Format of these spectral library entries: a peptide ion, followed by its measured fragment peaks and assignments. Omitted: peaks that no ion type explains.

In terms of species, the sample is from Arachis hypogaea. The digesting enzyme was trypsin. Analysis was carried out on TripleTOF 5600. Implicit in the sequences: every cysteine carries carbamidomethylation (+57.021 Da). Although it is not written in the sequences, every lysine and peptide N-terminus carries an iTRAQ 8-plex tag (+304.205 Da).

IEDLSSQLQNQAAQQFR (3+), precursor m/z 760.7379
> 101.072=4 "imm. Q"
> 157.062=2 "SS-18 internal"
> 158.094=5 "y1-17"
> 175.072=2 "SS internal"
> 175.120=13 "y1"
> 200.104=4 "QA internal"
> 242.152=4 "QL internal"
> 271.142=4 "QAA internal"
> 305.211=8 "tag ion"
> 322.188=10 "y2"
> 328.163=3 "AQQ internal"
> 385.182=3 "NQAA internal"
> 390.305=3 "a1"
> 399.197=3 "QAAQ internal"
> 418.295=36 "b1"
> 433.218=5 "y3-17"
> 450.247=13 "y3"
> 547.338=21 "b2"
> 561.282=5 "y4-17"
> 578.306=19 "y4"
> 632.313=2 "y5-17"
> 649.342=40 "y5"
> 662.363=100 "b3"
> 703.353=3 "y6-17"
> 720.379=42 "y6"
> 747.456=5 "a4"
> 775.449=3 "b4"
> 831.414=7 "y7-17"
> 844.472=3 "b5-18"
> 848.435=19 "y7"
> 862.478=29 "b5"
> 931.495=12 "b6-18"
> 945.454=10 "y8-17"
> 949.513=6 "b6"
> 962.481=46 "y8"
> 1049.576=4 "a7"
> 1059.558=15 "b7-18"
> 1073.512=16 "y9-17"
> 1077.572=29 "b7"
> 1090.540=27 "y9"
> 1190.645=7 "b8"
> 1203.620=3 "y10"
> 1318.703=2 "b9"
Probability: 0.99

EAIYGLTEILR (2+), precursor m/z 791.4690
> 136.078=30 "imm. Y"
> 158.093=10 "y1-17"
> 175.121=42 "y1"
> 288.205=11 "y2"
> 305.215=28 "tag ion"
> 401.295=34 "y3"
> 406.256=9 "a1"
> 434.250=69 "b1"
> 477.299=10 "a2"
> 505.295=58 "b2"
> 513.296=12 "y4-17"
> 618.375=46 "b3"
> 631.378=11 "y5"
> 781.428=24 "b4"
> 801.491=12 "y7"
> 951.549=10 "b6"
> 964.545=26 "y8"
> 1052.600=11 "b7"
> 1077.648=35 "y9"
> 1148.650=100 "y10"
> 1181.624=15 "b8"
> 1294.732=9 "b9"
Probability: 0.99

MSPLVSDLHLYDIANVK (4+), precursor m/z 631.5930
> 110.074=52 "imm. H"
> 136.078=59 "imm. Y"
> 451.317=100 "y1"
> 523.278=36 "b2"
> 642.853=17 "b9^2"
> 647.396=6 "y3-17"
> 718.443=12 "y4-17"
> 733.435=24 "b4"
> 735.455=6 "y4"
> 832.498=7 "b5"
> 930.484=8 "b14^2"
> 1034.537=24 "b7"
> 1147.623=23 "b8"
> 1397.786=13 "b10"
> 1675.879=21 "b12"
Probability: 0.99

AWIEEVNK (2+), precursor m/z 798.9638
> 159.095=15 "imm. W"
> 376.250=100 "b1"
> 451.321=37 "y1"
> 534.341=13 "a2"
> 562.323=44 "b2"
> 565.358=18 "y2"
> 664.435=18 "y3"
> 789.950=10 "precursor-18^2"
> 790.457=15 "precursor-17^2"
> 793.475=16 "y4"
> 804.442=18 "b4"
> 905.499=10 "y5-17"
> 933.497=31 "b5"
> 1032.562=18 "b6"
> 1146.589=25 "b7"
Probability: 0.95